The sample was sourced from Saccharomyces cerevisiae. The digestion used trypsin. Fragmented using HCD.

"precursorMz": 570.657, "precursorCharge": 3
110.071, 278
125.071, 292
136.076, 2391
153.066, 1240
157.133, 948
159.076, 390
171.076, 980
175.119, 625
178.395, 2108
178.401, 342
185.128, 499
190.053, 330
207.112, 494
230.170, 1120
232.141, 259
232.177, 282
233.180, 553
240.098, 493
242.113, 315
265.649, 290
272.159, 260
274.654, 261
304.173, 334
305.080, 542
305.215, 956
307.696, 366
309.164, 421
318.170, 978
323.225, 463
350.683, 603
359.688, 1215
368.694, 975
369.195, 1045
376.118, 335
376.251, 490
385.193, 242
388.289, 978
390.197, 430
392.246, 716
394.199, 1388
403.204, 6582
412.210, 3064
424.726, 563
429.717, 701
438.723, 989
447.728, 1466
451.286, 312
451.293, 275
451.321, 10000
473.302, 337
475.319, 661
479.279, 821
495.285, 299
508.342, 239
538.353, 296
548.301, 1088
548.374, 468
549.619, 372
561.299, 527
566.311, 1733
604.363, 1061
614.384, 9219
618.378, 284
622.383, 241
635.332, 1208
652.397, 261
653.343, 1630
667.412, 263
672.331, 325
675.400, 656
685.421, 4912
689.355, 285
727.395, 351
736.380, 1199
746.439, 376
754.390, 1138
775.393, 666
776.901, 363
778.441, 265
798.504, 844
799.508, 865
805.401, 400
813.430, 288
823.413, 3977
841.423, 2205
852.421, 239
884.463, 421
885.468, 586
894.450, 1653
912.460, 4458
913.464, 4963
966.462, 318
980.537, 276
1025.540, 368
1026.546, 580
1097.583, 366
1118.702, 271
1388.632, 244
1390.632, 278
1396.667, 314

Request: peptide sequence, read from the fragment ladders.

With a charge of 3+, the precursor at m/z 570.657 amounts to 1708.949 Da as a neutral molecule.

y series, reading in from the C-terminus, initial value water plus a proton (19.018):
y1 451.321: +432.303 = K(+304.21)
y2 614.384: +163.063 = Y
y3 685.421: +71.037 = A
y4 798.504: +113.083 = L/I
Gap between the last y ion and the whole peptide (MH+): 911.45 = a gap that this step does not resolve

b ladder, starting at 1.007 for a proton, read from the N-terminus:
b1 392.246: +391.239 = S with the terminal +304.21
b2 479.279: +87.033 = S
b3 566.311: +87.032 = S
b4 653.343: +87.032 = S
b5 754.390: +101.047 = T
b6 841.423: +87.033 = S
b7 912.460: +71.037 = A
b8 1025.540: +113.080 = L/I
Between the last b ion and the whole peptide (MH+ - H2O): 666.41 = a gap that this step does not resolve

The sequence assigned to this spectrum is [+304.2071]-SSSSTSALAYK[+304.2071], and its computed mass is 1708.949 Da. Note that the steps do not separate L from I.

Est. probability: 99%
Annotation:
Imm-Y 136.08
AL-CO internal 157.13
SA internal 159.08
AL internal 185.13
SAL internal 272.16
intact tag 305.22
y2(2+) 307.70
b1 392.25
a2 451.29
y1 451.32
b2 479.28
b3-H2O 548.30
b3 566.31
y2 614.38
b4-H2O 635.33
b4 653.34
y3-H2O 667.41
y3 685.42
b5-H2O 736.38
b5 754.39
y4 798.50
y4 isotope 799.51
a6 813.43
b6-H2O 823.41
b6 841.42
a7 884.46
b7-H2O 894.45
b7 912.46
b7 isotope 913.46
b8 1025.54